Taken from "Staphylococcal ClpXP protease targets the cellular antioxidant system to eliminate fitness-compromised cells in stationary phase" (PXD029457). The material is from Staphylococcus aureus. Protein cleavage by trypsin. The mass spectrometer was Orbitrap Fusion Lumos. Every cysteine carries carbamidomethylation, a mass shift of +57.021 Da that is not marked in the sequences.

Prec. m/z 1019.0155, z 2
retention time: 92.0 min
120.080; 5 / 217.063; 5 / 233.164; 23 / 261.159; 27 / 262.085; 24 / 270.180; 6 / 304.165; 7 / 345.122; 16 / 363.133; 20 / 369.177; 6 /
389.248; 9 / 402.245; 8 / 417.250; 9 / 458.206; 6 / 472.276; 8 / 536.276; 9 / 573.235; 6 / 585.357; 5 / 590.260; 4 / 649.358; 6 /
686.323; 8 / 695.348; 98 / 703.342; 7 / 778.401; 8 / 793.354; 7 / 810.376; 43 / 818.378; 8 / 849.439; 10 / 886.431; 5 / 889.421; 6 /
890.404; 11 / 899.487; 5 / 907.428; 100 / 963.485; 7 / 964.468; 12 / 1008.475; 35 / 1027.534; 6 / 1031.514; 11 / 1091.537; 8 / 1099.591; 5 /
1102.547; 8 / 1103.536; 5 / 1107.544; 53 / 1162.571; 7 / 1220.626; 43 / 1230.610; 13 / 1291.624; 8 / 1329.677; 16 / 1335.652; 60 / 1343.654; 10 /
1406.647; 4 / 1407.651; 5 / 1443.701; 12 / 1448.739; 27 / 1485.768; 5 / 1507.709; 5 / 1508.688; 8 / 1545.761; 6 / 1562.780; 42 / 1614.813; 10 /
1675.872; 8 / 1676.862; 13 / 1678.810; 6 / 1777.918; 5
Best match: IFVGLTDEAQNAEIM[Oxidation]IEK (fairly confident)
Formula: C89H145N21O31S; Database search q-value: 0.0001; Organism: Staphylococcus aureus; Cleavage: one end was not made by the enzyme
Explained peaks:
| m/z | ion |
|---|---|
| 120.080 | Imm-F |
| 233.164 | a2 |
| 261.159 | b2 |
| 417.250 | b4 |
| 472.276 | y4-CH4SO |
| 536.276 | y4 |
| 585.357 | y5-CH4SO |
| 649.358 | y5 |
| 778.401 | y6 |
| 849.439 | y7 |
| 899.487 | y8-CH4SO |
| 963.485 | y8 |
| 1091.537 | y9 |
| 1162.571 | y10 |
| 1291.624 | y11 |
| 1406.647 | y12 |
| 1407.651 | y12 M+1 |
| 1443.701 | y13-CH4SO |
| 1507.709 | y13 |